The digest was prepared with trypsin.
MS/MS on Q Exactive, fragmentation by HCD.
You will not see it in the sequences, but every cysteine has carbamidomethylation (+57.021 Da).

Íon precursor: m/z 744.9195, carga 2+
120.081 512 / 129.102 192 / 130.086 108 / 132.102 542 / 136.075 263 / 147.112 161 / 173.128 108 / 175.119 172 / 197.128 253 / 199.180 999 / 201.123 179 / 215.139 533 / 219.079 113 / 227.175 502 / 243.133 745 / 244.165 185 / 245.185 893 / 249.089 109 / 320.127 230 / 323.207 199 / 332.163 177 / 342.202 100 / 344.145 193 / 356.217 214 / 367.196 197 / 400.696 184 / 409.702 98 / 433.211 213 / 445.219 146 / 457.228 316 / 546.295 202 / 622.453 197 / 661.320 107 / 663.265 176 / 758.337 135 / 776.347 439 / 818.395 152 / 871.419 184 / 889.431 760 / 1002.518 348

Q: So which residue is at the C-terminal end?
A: L/I = leucine or isoleucine.

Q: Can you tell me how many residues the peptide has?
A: Number of residues: 13.

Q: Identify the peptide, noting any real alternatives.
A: IIDDITM[+15.9949]ALLEIL (fairly high, 90%)

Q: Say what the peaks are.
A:
y1 132.102
internal IT-18 197.128
a2 199.180
internal IT 215.139
internal M[+15.9949]A 219.079
b2 227.175
internal LE 243.133
y2 245.185
internal TM[+15.9949] 249.089
internal TM[+15.9949]A 320.127
internal M[+15.9949]AL 332.163
b3 342.202
internal IDD 344.145
y3-18 356.217
internal ITM[+15.9949]A 433.211
b4 457.228
b7 818.395
b8-18 871.419
b8 889.431
b9 1002.518

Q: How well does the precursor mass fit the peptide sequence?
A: The computed m/z is 744.9151; the error is therefore +5.9 ppm.

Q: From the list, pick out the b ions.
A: b2, b3, b4, b7, b8 and b9.

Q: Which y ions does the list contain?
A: y1 and y2.

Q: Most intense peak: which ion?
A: m/z 199.180: a2, the first 2 residues (II), charge 1+, minus CO.